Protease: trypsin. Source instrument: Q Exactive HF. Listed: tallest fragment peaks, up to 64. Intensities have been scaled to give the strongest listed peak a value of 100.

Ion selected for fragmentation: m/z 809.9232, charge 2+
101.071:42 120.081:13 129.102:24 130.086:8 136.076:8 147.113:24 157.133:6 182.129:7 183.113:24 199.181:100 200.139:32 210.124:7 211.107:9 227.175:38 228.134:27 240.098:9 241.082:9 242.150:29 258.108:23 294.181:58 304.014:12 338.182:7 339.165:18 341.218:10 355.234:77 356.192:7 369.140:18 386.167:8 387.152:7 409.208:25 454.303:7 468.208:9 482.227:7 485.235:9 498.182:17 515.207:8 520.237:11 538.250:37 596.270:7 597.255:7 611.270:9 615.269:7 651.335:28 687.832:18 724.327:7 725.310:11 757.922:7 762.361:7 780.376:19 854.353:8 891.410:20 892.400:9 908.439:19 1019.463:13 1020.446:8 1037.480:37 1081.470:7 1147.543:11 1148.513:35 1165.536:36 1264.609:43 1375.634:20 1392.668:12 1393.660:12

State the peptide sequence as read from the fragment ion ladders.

Charge 2+ and m/z 809.9232 put the neutral mass of the precursor at 1617.832 Da.

y-ion ladder, read starting at the C-terminus, from H2O plus a proton (19.018):
y1 147.113: +128.095 = K
y2 294.181: +147.068 = F
y3 409.208: +115.027 = D
y4 538.250: +129.042 = E
y5 651.335: +113.085 = L/I
y6 780.376: +129.041 = E
y7 908.439: +128.063 = Q
y8 1037.480: +129.041 = E
y9 1165.536: +128.056 = Q
y10 1264.609: +99.073 = V
y11 1392.668: +128.059 = Q
End of the y ladder to MH+: 226.17 = a gap consistent with L/I + L/I

Series: b; read from: N-terminus; start: a proton (1.007):
b2 227.175: +226.168 = a gap consistent with L/I + L/I
b3 355.234: +128.059 = Q
b4 454.303: +99.069 = V

Putting the steps together: [226.168]QVQEQELEDFK. This is not a full sequence. Mass does not tell L from I, so L stands for either.

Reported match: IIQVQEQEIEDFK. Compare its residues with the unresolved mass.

226.168: II, 226.168 by calculation
Calculated mass 1617.825 Da; observed 1617.832 Da.

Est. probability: 99%
Peaks accounted for:
m/z 101.07: immonium Q
m/z 120.08: immonium F
m/z 129.10: y1-H2O+
m/z 130.09: y1-NH3+
m/z 147.11: y1+
m/z 199.18: a2+
m/z 200.14: int QV-CO
m/z 227.18: b2+
m/z 228.13: int QV
m/z 240.10: int QE-H2O
m/z 242.15: int IQ
m/z 258.11: int QE
m/z 294.18: y2+
m/z 341.22: int IQV
m/z 355.23: b3+
m/z 356.19: int QVQ
m/z 369.14: int EQE-H2O
m/z 386.17: int QEQ
m/z 387.15: int EQE
m/z 409.21: y3+
m/z 454.30: b4+
m/z 485.24: int QVQE
m/z 515.21: int QEQE
m/z 520.24: y4-H2O+
m/z 538.25: y4+
m/z 651.34: y5+
m/z 687.83: y11-H2O++
m/z 762.36: y6-H2O+
m/z 780.38: y6+
m/z 891.41: y7-NH3+
m/z 908.44: y7+
m/z 1019.46: y8-H2O+
m/z 1020.45: y8-NH3+
m/z 1037.48: y8+
m/z 1148.51: y9-NH3+
m/z 1165.54: y9+
m/z 1264.61: y10+
m/z 1375.63: y11-NH3+
m/z 1392.67: y11+
m/z 1393.66: y11+ 13C